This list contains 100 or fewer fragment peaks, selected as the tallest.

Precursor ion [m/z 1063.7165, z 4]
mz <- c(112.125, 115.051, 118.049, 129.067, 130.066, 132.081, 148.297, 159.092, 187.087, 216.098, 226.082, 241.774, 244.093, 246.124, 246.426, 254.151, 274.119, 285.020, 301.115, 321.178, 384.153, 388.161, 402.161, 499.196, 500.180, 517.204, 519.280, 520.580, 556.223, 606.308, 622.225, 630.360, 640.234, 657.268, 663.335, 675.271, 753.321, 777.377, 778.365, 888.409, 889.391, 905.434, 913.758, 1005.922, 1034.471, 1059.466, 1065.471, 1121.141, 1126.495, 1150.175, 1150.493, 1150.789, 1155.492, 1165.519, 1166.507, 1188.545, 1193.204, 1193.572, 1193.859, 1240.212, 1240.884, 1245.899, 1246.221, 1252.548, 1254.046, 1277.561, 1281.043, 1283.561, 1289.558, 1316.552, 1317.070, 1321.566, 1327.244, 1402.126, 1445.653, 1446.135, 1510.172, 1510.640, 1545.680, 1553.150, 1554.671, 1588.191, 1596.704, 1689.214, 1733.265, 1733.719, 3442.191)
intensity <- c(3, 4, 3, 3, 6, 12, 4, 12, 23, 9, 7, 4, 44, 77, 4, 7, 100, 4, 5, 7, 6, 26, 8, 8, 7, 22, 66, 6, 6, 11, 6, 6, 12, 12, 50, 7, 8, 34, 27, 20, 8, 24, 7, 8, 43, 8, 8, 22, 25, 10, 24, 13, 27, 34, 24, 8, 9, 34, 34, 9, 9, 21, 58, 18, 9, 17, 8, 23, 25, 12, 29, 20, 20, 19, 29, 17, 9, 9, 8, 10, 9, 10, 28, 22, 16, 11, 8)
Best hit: SWNEGTLSGQSSESGIEEELHHESGQYQMEQNGSPTSSK, highly likely, 90%
Elemental formula: C174H263N51O72S
Calculated monoisotopic mass: 4250.8207 Da
Precursor error: +3.8 ppm
Source protein: Raftlin-2 (RFTN2, Q52LD8)
Observed mass: 4250.837 Da
Annotated peaks: 321.18 = y3 +SSK, 519.28 = y5 +PT, 606.31 = y6 +S, 663.34 = y7 +G, 777.38 = y8 +N, 905.43 = y9 +Q, 1034.47 = y10 +E, 1165.52 = y11 +M, 1316.55 = y23++, 1553.15 = y28++, 1596.70 = y29++ +S, 1689.21 = y31++ +GQ, 1126.50 = y31+++, 1155.49 = y32+++ +S, 1193.20 = y33+++ +L, 1245.90 = y35+++ +GT, 274.12 = b2 +SW, 388.16 = b3 +N, 517.20 = b4 +E, 675.27 = b6 +GT, 1277.56 = b35+++, 888.41 = y9-NH3, 1588.19 = y29-NH3++, 499.20 = b4-H2O, 500.18 = b4-NH3, 556.22 = b5-H2O, 657.27 = b6-H2O, 1254.05 = b23-NH3++, 246.12 = a2, 1059.47 = parent-NH3++++, 216.10 = internal-QS, 226.08 = internal-NE-H2O, 244.09 = internal-NE, 301.12 = internal-NEG, 402.16 = internal-NEGT, 159.09 = imm(W)

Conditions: The sample was sourced from Homo sapiens. The peptides come from proteins digested with trypsin. For these spectra the fragmentation method was HCD.